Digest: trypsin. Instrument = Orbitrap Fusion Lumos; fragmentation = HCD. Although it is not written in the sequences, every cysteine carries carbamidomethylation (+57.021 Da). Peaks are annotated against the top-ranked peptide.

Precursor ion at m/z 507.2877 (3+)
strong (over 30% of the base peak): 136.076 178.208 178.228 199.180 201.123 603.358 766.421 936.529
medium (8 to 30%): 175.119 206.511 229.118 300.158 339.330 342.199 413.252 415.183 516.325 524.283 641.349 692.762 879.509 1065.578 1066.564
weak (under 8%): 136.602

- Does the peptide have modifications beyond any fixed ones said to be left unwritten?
  The answer is yes: a diglycine remnant of ubiquitin on K10.

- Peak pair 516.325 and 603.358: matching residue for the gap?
  The separation is 87.033, consistent with serine (S) at residue mass 87.032.

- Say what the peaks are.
  175.119 [y1]; 516.325 [y3]; 603.358 [y4]; 766.421 [y5]; 879.509 [y6]; 936.529 [y7]; 1065.578 [y8]; 342.199 [b3]; 641.349 [b6]; 524.283 [y8-H2O++]; 199.180 [a2]; 201.123 [int. LD-CO]; 229.118 [int. LD]; 300.158 [int. IEG]; 415.183 [int. DIEG]; 136.076 [Imm-Y]

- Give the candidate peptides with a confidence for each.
    LLDIEGLYSK[GG]VR (confidence 98%)

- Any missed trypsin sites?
  None.